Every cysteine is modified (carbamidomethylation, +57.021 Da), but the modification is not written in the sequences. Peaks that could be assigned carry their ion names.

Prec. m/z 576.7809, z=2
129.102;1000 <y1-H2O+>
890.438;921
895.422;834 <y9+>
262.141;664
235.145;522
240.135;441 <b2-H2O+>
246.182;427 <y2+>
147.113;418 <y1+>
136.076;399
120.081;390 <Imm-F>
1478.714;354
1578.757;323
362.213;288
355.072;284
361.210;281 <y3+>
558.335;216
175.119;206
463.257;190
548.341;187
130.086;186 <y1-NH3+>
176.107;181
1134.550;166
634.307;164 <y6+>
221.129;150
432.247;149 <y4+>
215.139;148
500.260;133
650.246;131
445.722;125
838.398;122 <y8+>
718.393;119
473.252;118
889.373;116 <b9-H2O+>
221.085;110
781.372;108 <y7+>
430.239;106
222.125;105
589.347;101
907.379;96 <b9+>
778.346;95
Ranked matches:
- EKGGFSDADVK, probability 0.99
Mods: none
Elemental formula: C49H77N13O19
Calculated mass: 1151.5459 Da
Matched intensity: 43%
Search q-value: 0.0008
Protein's organism: Mus musculus
Residues whose order the peaks leave open: E1-K2, S6-D7

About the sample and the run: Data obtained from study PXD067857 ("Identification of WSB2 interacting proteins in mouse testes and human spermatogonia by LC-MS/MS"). Organisms in this study: Homo sapiens and Mus musculus. The proteins were cleaved with trypsin. Acquisition was done on Orbitrap Fusion Lumos. Fragments with a clear isotope pattern were recalculated as singly charged ions.